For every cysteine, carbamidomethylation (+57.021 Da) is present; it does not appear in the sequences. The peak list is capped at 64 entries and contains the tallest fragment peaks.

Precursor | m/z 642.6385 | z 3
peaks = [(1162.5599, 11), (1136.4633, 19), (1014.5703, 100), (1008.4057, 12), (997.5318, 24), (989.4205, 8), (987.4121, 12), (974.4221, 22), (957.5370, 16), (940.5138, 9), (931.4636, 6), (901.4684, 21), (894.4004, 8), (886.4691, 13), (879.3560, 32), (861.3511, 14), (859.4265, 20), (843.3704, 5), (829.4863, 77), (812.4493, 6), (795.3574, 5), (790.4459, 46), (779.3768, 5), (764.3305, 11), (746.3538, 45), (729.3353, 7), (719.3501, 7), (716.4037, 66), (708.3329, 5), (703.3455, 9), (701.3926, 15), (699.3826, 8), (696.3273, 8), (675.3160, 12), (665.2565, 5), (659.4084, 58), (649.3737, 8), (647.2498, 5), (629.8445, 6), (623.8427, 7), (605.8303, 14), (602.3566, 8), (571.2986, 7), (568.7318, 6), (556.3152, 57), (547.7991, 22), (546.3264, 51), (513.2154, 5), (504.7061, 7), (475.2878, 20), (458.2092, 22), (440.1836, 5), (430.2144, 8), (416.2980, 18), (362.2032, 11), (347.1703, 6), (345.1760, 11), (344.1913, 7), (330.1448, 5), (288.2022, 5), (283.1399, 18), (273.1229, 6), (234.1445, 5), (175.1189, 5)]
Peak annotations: [(234.1445, "y2 +SK"), (362.2032, "y3 +Q"), (475.2878, "y4 +I"), (546.3264, "y5 +A"), (659.4084, "y6 +L"), (790.4459, "y7 +M"), (1162.5599, "y10 +DEQ"), (665.2565, "b5"), (764.3305, "b6 +V"), (879.3560, "b7 +D"), (440.1836, "b7++"), (1008.4057, "b8 +E"), (504.7061, "b8++"), (1136.4633, "b9 +Q"), (568.7318, "b9++"), (344.1913, "y3-H2O"), (345.1760, "y3-NH3"), (901.4684, "y8-NH3"), (647.2498, "b5-H2O"), (861.3511, "b7-H2O")]
Peptide: (ac)-MSM(ox)KEVDEQMLAIQSK
Certainty: 45%
Runners-up: (ac)-M(ox)SMKEVDEQMLAIQSK (30%)

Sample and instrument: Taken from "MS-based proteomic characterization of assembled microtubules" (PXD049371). Source species: Bos taurus. Recorded for this sample: material: purified brain tubulin; treatment: none (purified tubulin). Proteins were proteolysed with trypsin. These spectra were measured on Q Exactive HF.